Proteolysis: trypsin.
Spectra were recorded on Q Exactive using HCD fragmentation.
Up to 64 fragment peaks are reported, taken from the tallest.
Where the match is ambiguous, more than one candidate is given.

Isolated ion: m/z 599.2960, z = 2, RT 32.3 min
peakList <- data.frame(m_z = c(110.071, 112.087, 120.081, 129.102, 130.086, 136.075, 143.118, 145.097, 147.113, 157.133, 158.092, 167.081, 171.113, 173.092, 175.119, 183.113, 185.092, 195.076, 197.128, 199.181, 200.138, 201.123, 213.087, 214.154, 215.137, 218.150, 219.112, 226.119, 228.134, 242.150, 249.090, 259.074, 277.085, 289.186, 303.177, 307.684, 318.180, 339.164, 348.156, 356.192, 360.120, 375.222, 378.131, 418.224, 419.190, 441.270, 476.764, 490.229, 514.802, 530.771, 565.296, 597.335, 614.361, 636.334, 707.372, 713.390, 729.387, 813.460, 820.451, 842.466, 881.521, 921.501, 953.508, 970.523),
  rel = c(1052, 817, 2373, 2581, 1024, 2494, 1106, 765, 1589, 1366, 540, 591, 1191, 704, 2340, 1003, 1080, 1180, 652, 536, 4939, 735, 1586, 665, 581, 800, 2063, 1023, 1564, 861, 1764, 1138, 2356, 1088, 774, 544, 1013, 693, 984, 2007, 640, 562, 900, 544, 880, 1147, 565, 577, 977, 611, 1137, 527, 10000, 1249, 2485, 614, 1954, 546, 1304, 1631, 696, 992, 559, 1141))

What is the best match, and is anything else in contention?
M(+15.99)ETLAAFEAAK (secure)

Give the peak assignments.
147.113 is y1; 218.150 is y2; 289.186 is y3; 418.224 is y4; 565.296 is y5; 636.334 is y6; 707.372 is y7; 820.451 is y8; 921.501 is y9; 277.085 is b2; 378.131 is b3; 129.102 is y1-H2O; 130.086 is y1-NH3; 200.138 is y2-H2O; 201.123 is y2-NH3; 213.087 is b2-CH4SO; 259.074 is b2-H2O; 360.120 is b3-H2O; 249.090 is a2; 348.156 is internal-AFE; 419.190 is internal-AAFE; 120.081 is immonium F

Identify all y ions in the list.
y1, y2, y3, y4, y5, y6, y7, y8 and y9.

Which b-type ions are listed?
b2 and b3.

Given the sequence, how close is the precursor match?
The theoretical value, m/z 599.2946, yields a relative error of +2.3 ppm.